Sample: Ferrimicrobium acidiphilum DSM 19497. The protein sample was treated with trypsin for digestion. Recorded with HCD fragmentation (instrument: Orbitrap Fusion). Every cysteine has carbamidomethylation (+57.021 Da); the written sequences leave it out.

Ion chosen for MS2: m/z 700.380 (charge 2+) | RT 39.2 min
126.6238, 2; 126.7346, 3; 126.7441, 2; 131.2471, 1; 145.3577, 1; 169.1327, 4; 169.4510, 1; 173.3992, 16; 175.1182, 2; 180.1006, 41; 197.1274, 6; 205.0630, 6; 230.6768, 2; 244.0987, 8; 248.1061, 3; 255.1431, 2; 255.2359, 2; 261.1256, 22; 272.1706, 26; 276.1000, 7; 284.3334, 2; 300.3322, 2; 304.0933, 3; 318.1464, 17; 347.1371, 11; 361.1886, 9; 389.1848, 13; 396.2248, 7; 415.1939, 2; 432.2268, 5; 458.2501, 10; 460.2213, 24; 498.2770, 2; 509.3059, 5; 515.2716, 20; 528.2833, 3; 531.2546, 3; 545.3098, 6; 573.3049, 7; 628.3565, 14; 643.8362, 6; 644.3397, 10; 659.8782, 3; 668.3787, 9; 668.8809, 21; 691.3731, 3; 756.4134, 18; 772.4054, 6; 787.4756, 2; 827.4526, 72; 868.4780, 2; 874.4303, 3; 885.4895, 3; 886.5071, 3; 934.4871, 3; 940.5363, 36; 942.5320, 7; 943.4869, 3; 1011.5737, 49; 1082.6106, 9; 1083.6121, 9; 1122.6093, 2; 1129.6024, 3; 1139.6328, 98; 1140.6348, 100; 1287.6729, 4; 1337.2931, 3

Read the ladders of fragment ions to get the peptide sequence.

Precursor m/z 700.380 at 2+ works out to 1398.745 Da neutral mass.

Start at 19.018 (water plus a proton) and follow the y series from the C-terminus:
y1 175.1182: +156.1004 = R
y2 272.1706: +97.0524 = P
y3 458.2501: +186.0795 = W
y4 515.2716: +57.0215 = G
y5 628.3565: +113.0849 = L/I
y6 756.4134: +128.0569 = Q
y7 827.4526: +71.0392 = A
y8 940.5363: +113.0837 = L/I
y9 1011.5737: +71.0374 = A
y10 1082.6106: +71.0369 = A
y11 1139.6328: +57.0222 = G
What is left from the last y ion to MH+: 260.12 = a gap, perhaps L/I + M(+15.99), or P + Y

The b ladder begins at 1.007 (a proton) and is read from the N-terminus:
b2 261.1256: +260.1183 = a gap, perhaps L/I + M(+15.99), or P + Y
b3 318.1464: +57.0208 = G
b4 389.1848: +71.0384 = A
b5 460.2213: +71.0365 = A
b6 573.3049: +113.0836 = L/I
b7 644.3397: +71.0348 = A
b8 772.4054: +128.0657 = Q
b9 885.4895: +113.0841 = L/I

The steps fix <260.1183>GAALAQLGWPR, where a mass stands for residues that they leave open. Mass does not tell L from I, so L stands for either.

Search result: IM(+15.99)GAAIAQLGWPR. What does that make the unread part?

IM(+15.99) weighs 260.119, for the gap of 260.1183.
The whole peptide comes to 1398.744 Da, against 1398.745 measured.

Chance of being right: 99%
Peak labels:
y(1): 175.12
b(2)-CH4SO: 197.13
internal M(+15.99)G: 205.06
y(2)-NH3: 255.14
b(2): 261.13
y(2): 272.17
internal M(+15.99)GA: 276.10
b(3): 318.15
internal M(+15.99)GAA: 347.14
a(4): 361.19
b(4): 389.18
b(5)-CH4SO: 396.22
a(5): 432.23
y(3): 458.25
b(5): 460.22
b(6)-CH4SO: 509.31
y(4): 515.27
a(6): 545.31
b(6): 573.30
y(5): 628.36
y(12) 2+: 643.84
b(7): 644.34
prec-CH4SO 2+: 668.38
prec-H2O 2+: 691.37
y(6): 756.41
b(8): 772.41
y(7): 827.45
b(9): 885.49
y(8): 940.54
y(9): 1011.57
y(10): 1082.61
y(10) isotope: 1083.61
y(11)-NH3: 1122.61
y(11): 1139.63
y(11) isotope: 1140.63